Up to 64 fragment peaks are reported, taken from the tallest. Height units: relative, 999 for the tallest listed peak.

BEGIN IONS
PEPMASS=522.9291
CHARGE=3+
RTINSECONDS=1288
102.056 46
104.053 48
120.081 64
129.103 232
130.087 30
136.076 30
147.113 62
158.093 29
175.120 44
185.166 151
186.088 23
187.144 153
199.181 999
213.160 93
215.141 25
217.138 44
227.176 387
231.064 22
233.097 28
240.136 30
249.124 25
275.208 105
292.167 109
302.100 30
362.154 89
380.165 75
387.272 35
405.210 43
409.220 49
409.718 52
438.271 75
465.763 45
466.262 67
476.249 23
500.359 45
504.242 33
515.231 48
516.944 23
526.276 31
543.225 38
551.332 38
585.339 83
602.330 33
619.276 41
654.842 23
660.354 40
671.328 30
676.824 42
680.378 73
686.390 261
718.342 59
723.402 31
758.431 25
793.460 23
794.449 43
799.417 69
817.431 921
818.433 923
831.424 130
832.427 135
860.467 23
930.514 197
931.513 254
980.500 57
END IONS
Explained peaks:
147.113: y1 +K
723.402: y6
794.449: y7 +A
980.500: y9 +GE
526.276: y10²⁺ +A
676.824: y13²⁺ +DDA
215.141: b2 +TL
129.103: y1-H2O
130.087: y1-NH3
187.144: a2
102.056: imm(E)
136.076: imm(Y)
Sequence: TLDDAAGEAYDKVAK (prob. 90%)
Modified residues: none
Explained intensity: 11%
Bonds covered: 6 of 14
Protein: tRNA N6-adenosine threonylcarbamoyltransferase (tsaD, Q72B00)
Measured neutral mass: 1565.765 Da
Likely also present: IIMTFYKK, 2+, precursor 522.31. Ions: b2 227.176, y2 275.208, y3 438.271, y4 585.339, y5 686.390, y6 817.431, y7 930.514

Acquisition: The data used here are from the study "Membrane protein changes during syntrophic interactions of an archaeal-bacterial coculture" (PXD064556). Organisms in this study: Nitratidesulfovibrio vulgaris str. Hildenborough and Methanococcus maripaludis S2. Sample details: material: whole cells; medium: CCMA medium, anaerobic, 37 °C; time: stationary phase. Proteins were digested with trypsin. Spectra were recorded on Orbitrap Exploris 480 using HCD fragmentation.